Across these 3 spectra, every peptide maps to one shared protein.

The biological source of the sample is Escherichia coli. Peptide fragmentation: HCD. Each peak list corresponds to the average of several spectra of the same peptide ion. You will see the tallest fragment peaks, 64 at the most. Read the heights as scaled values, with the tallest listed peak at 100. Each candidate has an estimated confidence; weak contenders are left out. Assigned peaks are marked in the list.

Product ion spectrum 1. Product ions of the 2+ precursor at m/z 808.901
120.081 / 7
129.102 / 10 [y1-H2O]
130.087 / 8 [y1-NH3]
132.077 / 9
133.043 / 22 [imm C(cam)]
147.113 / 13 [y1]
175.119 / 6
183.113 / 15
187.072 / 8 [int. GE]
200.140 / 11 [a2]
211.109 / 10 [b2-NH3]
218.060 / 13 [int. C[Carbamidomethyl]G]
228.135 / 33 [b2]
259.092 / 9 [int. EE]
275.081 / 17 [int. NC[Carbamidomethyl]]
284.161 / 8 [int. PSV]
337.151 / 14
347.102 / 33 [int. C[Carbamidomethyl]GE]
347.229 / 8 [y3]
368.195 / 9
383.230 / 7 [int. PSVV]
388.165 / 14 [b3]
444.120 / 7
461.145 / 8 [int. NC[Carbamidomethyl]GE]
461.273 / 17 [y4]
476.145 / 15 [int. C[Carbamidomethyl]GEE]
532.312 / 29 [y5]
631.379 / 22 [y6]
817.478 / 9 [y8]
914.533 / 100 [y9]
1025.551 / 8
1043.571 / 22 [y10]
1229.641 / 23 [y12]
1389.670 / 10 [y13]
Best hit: LNC[Carbamidomethyl]GEEPSVVANTVK, confident, 99%

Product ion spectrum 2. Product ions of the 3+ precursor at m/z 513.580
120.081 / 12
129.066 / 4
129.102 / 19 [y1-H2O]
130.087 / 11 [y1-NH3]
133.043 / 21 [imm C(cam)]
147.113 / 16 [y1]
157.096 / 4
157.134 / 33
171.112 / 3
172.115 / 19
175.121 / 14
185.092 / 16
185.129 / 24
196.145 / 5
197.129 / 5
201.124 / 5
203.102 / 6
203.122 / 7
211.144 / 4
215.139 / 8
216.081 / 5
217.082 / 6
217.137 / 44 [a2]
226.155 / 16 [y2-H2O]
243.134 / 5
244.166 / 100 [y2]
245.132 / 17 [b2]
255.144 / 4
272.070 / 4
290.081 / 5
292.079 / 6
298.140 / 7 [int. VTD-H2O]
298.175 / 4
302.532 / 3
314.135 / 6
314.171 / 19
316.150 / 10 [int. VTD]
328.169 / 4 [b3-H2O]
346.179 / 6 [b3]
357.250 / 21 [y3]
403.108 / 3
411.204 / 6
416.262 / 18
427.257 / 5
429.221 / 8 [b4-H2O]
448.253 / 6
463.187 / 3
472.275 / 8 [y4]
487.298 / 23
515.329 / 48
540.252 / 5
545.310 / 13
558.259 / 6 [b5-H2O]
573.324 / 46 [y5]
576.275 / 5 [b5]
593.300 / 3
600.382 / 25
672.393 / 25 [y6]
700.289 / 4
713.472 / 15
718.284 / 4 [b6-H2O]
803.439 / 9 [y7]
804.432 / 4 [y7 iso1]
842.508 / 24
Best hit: MITTEC[Carbamidomethyl]MVTDLPK, confident, 99%

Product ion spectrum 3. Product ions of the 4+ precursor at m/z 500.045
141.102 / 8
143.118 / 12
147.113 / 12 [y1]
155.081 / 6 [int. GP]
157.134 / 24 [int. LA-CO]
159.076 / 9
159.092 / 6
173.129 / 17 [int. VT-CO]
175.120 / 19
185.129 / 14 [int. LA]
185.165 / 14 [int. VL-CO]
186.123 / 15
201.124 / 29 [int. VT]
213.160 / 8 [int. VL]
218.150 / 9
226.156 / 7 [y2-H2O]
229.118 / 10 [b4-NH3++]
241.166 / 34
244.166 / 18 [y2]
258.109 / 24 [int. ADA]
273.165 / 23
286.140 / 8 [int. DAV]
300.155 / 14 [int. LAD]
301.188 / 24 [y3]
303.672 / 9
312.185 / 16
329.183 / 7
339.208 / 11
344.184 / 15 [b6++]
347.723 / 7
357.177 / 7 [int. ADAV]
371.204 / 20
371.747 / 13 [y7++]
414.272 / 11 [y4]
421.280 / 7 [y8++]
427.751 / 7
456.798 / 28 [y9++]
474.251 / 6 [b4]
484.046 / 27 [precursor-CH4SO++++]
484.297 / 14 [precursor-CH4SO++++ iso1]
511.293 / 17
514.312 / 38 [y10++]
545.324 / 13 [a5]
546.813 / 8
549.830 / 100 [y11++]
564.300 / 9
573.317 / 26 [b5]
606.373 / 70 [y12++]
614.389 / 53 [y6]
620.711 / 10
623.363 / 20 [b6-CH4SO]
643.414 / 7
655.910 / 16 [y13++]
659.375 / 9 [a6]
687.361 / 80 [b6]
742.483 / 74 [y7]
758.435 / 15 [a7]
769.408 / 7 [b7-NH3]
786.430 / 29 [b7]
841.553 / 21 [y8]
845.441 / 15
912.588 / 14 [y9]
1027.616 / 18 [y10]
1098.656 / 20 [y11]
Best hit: M[Oxidation]LRGVNVLADAVKVTLGPK, confident, 99%

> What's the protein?
Chaperonin GroEL (groEL, P0A6F5).

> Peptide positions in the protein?
MLRGVNVLADAVKVTLGPK (16-34), LNCGEEPSVVANTVK (456-470), MITTECMVTDLPK (514-526).

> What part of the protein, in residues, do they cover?
A total of 47 of 548 residues (9%).